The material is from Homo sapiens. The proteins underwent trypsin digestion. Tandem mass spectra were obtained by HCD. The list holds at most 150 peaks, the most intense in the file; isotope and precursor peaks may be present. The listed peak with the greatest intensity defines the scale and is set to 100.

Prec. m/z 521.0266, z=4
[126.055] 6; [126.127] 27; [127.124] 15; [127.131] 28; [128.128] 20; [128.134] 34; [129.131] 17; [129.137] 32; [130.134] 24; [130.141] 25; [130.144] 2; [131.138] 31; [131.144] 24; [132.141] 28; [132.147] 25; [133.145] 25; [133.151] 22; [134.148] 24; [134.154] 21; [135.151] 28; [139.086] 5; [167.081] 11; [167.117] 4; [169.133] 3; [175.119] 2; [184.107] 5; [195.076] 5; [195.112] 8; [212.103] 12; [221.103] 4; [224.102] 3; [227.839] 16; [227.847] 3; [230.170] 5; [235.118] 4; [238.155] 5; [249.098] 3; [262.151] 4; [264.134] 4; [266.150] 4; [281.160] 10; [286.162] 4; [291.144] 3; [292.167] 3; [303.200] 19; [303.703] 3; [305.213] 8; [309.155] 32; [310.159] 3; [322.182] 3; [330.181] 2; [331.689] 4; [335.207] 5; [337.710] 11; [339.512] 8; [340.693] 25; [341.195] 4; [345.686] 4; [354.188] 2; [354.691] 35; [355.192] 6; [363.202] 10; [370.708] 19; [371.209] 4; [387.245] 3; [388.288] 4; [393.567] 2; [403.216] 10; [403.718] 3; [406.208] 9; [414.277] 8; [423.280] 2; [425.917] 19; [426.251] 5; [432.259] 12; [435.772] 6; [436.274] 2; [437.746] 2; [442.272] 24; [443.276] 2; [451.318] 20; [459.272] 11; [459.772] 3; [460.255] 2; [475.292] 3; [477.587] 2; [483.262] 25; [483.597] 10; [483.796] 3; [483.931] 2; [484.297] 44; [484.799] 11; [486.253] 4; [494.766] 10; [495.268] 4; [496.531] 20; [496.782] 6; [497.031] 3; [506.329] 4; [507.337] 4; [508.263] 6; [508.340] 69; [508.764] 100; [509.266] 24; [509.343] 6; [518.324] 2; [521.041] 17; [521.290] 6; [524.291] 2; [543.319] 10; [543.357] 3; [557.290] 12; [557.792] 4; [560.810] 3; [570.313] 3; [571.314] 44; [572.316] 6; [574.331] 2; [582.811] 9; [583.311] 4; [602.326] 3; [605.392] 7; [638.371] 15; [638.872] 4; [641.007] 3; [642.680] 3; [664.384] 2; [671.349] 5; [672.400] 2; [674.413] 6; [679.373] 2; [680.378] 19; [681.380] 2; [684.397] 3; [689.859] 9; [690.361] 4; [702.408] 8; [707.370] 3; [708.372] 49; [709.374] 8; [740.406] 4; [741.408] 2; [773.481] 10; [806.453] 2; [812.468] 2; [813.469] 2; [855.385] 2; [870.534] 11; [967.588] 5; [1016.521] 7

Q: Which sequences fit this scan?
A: (+304.21)-HEHPPNPPVS(+79.97)PGK(+304.21)
Chance of being right: 99%

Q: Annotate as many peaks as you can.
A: b6^2 508.764; y2 508.340; b3 708.372; b2 571.314; y7-H3PO4^2 484.297; b3^2 354.691; reporter ion 128.134; int PPN 309.155; reporter ion 129.137; reporter ion 131.138; reporter ion 132.141; reporter ion 127.131; reporter ion 135.151; reporter ion 126.127; reporter ion 132.147; reporter ion 133.145; reporter ion 130.141; reporter ion 134.148; b1 442.272; reporter ion 130.134; reporter ion 131.144; b6^2 13C 509.266; reporter ion 133.151; reporter ion 134.154; parent-H3PO4^4 496.531; y1 451.318; reporter ion 128.128; a3 680.378; y3^2 303.200; reporter ion 129.131; reporter ion 127.124; y10-H3PO4^2 638.371; int PN 212.103; b7^2 557.290; y7-H3PO4^2 13C 484.799; y6-H3PO4 870.534; y4-H3PO4^2 337.710; a2 543.319; y5-H3PO4 773.481; b4^2 403.216; b10-H3PO4^2 689.859; int PPNP 406.208; cleaved tag 305.213; b6^3 339.512; a1 414.277; int PP 195.112; b3 13C 709.374; b6 1016.521; y3 605.392; y2 13C 509.343; y6-H3PO4^2 435.772; parent-H3PO4^4 13C 496.782; b2 13C 572.316; y4-H3PO4 674.413; b3^2 13C 355.192; int PN-CO 184.107; y7-H3PO4 967.588; b10-H3PO4^2 13C 690.361; int PP-CO 167.117; y10-H3PO4^2 13C 638.872; b3-H2O^2 345.686; b7^2 13C 557.792; int HP 235.118; b2^2 286.162; y3^2 13C 303.703; b4^2 13C 403.718; y5-H3PO4^2 387.245; parent-H3PO4^4 13C2 497.031; int PPN 13C 310.159; int PPNPPV 602.326; a3 13C 681.380; y6-H3PO4^2 13C 436.274; b1 13C 443.276; reporter ion 130.144

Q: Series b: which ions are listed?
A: b1, b2, b3, b4, b6 and b7.

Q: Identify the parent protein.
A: Activating transcription factor 7-interacting protein 1 (ATF7IP, Q6VMQ6), residues 664 to 676.

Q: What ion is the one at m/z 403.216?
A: The m/z 403.216 peak is b4^2, meaning the first 4 residues (HEHP), charge 2+.